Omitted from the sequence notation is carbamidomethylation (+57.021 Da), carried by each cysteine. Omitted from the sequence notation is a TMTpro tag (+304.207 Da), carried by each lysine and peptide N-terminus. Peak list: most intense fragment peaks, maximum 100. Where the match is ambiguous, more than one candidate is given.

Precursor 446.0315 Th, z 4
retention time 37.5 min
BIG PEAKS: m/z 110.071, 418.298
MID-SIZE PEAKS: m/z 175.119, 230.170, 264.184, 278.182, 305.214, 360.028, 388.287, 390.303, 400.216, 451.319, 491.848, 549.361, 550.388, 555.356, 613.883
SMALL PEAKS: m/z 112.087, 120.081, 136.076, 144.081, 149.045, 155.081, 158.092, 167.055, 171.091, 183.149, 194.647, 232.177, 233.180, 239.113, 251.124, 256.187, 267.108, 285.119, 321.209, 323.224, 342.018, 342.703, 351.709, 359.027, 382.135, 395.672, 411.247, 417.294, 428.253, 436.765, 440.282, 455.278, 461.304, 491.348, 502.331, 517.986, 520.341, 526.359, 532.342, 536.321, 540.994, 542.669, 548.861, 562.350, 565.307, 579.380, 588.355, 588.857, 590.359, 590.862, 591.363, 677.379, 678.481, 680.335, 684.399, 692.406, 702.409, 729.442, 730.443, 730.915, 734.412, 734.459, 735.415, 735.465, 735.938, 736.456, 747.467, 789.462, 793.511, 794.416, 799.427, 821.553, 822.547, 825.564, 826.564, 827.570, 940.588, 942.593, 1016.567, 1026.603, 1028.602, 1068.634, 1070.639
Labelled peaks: {"H immonium": 110.071, "int HE-CO": 239.113, "int HE": 267.108, "b2++": 278.182, "cleaved tag": 305.214, "b3++": 342.703, "int HEN[Deamidated]": 382.135, "a1": 390.303, "b4++": 400.216, "b5+++": 411.247, "b1": 418.298, "y1": 451.319, "y6+++": 455.278, "y3++": 491.848, "y4++": 549.361, "y2": 550.388, "b2": 555.356, "y5++": 613.883, "int EN[Deamidated]K": 677.379, "b3": 684.399, "b4": 799.427}
Matches:
  IHEN[Deamidated]KVK	0.99
PTMs: deamidation on N4 | Elemental formula: C62[13C]21H140N14[15N]6O21 | Matched intensity: 56% | Bonds covered: 6 of 6 | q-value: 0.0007 | Source protein: Asporin (ASPN, Q9BXN1)

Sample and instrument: Sample origin: Homo sapiens. The digest was prepared with trypsin. Tandem mass spectra were obtained on Orbitrap Exploris 480 by means of HCD fragmentation.